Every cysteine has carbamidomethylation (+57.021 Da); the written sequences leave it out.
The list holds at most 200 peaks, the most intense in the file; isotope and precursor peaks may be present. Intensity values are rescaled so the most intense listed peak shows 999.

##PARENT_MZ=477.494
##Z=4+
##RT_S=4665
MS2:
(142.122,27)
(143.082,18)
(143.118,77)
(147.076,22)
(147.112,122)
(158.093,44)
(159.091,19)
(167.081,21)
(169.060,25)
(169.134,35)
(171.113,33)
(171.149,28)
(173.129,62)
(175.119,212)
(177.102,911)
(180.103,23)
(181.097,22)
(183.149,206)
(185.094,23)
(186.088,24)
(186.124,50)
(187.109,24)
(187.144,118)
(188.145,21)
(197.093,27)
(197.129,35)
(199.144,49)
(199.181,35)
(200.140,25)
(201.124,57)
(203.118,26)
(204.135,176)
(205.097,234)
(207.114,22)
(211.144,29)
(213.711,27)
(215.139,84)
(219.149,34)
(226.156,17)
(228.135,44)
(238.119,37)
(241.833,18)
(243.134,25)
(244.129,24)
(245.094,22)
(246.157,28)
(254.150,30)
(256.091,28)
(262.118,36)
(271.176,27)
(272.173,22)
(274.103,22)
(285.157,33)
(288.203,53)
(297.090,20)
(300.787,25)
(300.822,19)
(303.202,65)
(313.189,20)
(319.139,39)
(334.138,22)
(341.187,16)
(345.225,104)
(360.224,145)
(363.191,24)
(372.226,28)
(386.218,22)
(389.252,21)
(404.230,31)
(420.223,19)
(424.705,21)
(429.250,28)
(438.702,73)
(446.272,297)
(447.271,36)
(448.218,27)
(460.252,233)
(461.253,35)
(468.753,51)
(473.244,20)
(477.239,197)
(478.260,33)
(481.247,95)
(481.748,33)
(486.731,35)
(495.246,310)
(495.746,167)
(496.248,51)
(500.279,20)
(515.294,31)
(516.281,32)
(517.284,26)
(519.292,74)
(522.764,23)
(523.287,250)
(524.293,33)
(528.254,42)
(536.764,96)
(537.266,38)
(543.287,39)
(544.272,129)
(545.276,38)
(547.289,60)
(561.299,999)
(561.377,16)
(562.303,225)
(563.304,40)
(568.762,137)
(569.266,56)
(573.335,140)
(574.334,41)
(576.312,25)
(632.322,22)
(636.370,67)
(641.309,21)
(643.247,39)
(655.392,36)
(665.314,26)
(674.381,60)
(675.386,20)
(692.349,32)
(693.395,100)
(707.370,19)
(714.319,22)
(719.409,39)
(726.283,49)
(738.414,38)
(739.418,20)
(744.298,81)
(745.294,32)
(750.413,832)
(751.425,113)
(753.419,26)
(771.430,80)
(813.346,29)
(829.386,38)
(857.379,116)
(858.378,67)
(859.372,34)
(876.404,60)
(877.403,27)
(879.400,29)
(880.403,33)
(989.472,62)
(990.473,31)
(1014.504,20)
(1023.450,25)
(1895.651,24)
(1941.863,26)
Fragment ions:
158.09: y1-NH3
175.12: y1
186.12: y3-H2O++
256.09: int. N(deam)GT-H2O
271.18: y2-NH3
274.10: int. N(deam)GT
288.20: y2
372.23: y3-NH3
386.22: y7++
389.25: y3
429.25: y4-NH3
438.70: b7++
446.27: y4
447.27: y4 iso1
448.22: int. NYGL
486.73: b8-NH3++
495.25: b8++
495.75: b8++ iso1
496.25: b8++ iso2
516.28: y9++
543.29: y5-H2O
544.27: y5-NH3
545.28: y5-NH3 iso1
561.30: y5
562.30: y5 iso1
563.30: y5 iso2
568.76: b9++
569.27: b9++ iso1
665.31: b11-NH3++
674.38: y6
675.39: y6 iso1
753.42: y7-H2O
771.43: y7
876.40: b7
877.40: b7 iso1
989.47: b8
990.47: b8 iso1
Match: FKHENYGLM(ox)PLN(deam)GTLR, 99%
Theoretical neutral mass: 1905.9407 Da | Explained intensity: 33% | Organism: Rattus norvegicus | Precursor neutral mass: 1905.947 Da | Residues whose order the peaks leave open: F1-G7

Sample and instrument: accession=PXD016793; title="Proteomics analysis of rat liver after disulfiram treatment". Material from Rattus norvegicus was analysed. Recorded for this sample: strain: Sprague-Dawley; material: liver; treatment: none (standard diet alone); dose: 0 mg/kg body weight; medium: standard diet; time: 12 weeks. Digestion of the proteins employed trypsin. Mass spectrometer Q Exactive, fragmentation HCD.